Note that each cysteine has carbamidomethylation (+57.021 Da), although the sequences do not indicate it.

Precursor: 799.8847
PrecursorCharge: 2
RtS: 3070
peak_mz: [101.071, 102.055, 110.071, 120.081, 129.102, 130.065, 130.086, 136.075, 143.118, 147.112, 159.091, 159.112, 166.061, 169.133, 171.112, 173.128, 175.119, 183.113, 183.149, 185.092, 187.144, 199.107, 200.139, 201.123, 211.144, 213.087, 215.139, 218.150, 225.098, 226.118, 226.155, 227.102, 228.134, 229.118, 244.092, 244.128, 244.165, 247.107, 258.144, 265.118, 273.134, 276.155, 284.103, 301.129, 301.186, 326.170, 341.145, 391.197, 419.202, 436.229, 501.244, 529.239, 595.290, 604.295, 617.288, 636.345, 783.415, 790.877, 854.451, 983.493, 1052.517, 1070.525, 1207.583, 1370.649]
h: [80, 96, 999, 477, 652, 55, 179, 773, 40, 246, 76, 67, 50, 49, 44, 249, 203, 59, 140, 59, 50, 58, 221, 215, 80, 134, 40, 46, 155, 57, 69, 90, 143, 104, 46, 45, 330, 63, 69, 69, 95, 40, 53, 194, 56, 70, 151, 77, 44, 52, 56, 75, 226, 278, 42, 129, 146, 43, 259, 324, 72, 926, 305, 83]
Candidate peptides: {"N[+0.9840]LYHSEAFSINFR": 0.85, "NLYHSEAFSINFR with an M+1 precursor": 0.05}
Chemical formula: C73H103N19O22; Monoisotopic mass: 1597.7525 Da; Error: +1.5 ppm; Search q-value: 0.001; Precursor neutral mass: 1597.755 Da
Fragment matches, taking the likeliest candidate:
m/z 102.055: immonium E
m/z 110.071: immonium H
m/z 120.081: immonium F
m/z 136.075: immonium Y
m/z 175.119: y1
m/z 200.139: internal IN-CO
m/z 201.123: a2
m/z 225.098: internal HS
m/z 228.134: internal IN
m/z 229.118: b2
m/z 273.134: internal YH-CO
m/z 301.129: internal YH
m/z 419.202: y3-NH3
m/z 436.229: y3
m/z 501.244: a4
m/z 529.239: b4
m/z 595.290: y10-H2O++
m/z 604.295: y10++
m/z 636.345: y5
m/z 783.415: y6
m/z 790.877: parent-H2O++
m/z 854.451: y7
m/z 983.493: y8
m/z 1052.517: y9-H2O
m/z 1070.525: y9
m/z 1207.583: y10
m/z 1370.649: y11

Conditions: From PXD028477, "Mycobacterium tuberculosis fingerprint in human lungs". Organisms in this study: Homo sapiens and Mycobacterium tuberculosis H37Rv. Sample conditions: material: exhaled breath condensate; extract: total protein, trypsin digest. Digestion enzyme: trypsin. The spectra were recorded on Q Exactive HF-X.